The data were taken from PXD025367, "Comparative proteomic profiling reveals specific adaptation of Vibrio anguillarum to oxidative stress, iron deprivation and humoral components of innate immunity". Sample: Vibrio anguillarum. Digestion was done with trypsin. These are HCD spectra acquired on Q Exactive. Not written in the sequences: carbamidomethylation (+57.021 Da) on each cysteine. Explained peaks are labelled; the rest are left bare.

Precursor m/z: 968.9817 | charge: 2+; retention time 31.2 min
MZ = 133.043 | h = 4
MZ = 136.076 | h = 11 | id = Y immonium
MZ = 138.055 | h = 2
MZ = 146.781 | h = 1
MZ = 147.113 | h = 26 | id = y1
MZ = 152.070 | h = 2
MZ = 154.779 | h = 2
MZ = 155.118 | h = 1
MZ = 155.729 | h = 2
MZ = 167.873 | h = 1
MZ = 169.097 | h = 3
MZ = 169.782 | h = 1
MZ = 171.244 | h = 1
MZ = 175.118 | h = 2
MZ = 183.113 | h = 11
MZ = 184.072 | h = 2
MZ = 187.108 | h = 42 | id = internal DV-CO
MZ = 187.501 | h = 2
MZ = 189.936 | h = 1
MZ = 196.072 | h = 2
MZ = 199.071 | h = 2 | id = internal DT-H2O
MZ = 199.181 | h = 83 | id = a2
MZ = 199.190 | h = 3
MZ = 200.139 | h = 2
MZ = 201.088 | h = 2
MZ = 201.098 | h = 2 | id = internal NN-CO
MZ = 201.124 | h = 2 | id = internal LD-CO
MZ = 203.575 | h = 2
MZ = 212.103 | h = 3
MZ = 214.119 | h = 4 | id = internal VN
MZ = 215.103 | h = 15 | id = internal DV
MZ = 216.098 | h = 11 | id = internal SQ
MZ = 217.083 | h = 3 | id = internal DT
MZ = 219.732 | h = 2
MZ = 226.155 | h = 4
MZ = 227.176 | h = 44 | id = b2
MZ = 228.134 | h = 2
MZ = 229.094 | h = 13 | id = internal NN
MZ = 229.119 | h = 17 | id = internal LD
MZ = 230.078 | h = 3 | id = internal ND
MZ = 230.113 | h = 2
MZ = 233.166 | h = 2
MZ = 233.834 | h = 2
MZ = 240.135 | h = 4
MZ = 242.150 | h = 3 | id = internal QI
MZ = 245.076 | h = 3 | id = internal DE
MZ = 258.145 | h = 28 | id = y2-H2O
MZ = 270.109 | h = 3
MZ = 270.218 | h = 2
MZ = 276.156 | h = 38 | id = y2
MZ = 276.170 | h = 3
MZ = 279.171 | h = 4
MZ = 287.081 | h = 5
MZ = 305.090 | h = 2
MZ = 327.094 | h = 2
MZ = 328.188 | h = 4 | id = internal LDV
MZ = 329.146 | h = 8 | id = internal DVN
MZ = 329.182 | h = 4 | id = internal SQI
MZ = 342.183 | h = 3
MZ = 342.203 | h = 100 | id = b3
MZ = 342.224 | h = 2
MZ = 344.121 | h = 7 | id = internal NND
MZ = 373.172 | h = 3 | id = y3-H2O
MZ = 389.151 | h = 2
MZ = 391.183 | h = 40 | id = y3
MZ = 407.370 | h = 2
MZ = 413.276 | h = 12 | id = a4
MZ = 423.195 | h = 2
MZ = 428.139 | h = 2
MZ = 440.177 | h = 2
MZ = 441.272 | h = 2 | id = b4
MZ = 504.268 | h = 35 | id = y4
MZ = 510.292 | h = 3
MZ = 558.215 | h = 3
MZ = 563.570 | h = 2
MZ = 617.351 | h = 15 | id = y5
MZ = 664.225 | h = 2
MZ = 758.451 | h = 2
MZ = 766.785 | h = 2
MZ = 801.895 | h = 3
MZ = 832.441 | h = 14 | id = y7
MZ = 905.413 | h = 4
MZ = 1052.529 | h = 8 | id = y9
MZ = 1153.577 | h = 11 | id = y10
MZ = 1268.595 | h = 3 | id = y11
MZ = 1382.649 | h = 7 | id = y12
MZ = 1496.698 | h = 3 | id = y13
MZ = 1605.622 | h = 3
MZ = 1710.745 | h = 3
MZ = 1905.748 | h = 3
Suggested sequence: LLDVNNDTGYSQIIDEK - confident, 99%
Monoisotopic mass: 1935.9426 Da | Precursor error: +3.2 ppm | Matched intensity: 82% | Backbone bonds with an ion: 13 of 16 | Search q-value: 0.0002 | Protein match: SH3 domain-containing protein (EAY07_05955, A0AAW4AFY6) | Neutral mass: 1935.949 Da